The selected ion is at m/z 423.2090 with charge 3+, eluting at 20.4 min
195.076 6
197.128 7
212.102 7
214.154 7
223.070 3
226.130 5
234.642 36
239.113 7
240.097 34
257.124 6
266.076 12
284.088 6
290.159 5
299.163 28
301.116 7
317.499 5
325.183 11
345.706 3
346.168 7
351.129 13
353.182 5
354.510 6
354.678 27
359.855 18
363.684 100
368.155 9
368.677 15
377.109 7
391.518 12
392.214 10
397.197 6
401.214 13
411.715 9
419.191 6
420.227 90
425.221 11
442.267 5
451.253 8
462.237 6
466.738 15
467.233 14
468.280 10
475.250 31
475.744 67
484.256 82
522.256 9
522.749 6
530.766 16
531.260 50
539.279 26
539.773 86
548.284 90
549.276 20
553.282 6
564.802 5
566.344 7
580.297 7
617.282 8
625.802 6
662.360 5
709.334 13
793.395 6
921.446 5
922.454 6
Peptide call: [Carbamyl]-EQQIEEHRR (99%)
Mods: carbamylation on the N-terminus
Theoretical neutral mass: 1266.6065 Da
Bond coverage: 6 of 8
Species: Homo sapiens
Observed mass: 1266.605 Da
Stretches of unproven order: H7-R9
Fragment annotation: y3-17^2 226.130; y3^2 234.642; internal QQ 257.124; b2-17 284.088; y4-18^2 290.159; y4^2 299.163; b2 301.116; y5-18^2 354.678; y5^2 363.684; y6-17^2 411.715; y6^2 420.227; y3-17 451.253; y3 468.280; y7-18^2 475.250; y7-17^2 475.744; y7^2 484.256; y8-18^2 539.279; y8-17^2 539.773; y8^2 548.284; y4-17 580.297; y5-17 709.334

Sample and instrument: Taxon: Homo sapiens. Conditions of this sample: strain: BT-474; material: cultured breast cancer cells; extract: full proteome, hydrophilic strong anion exchange fractionation; fraction: 8. For digestion, trypsin was used. The fragments were produced by HCD.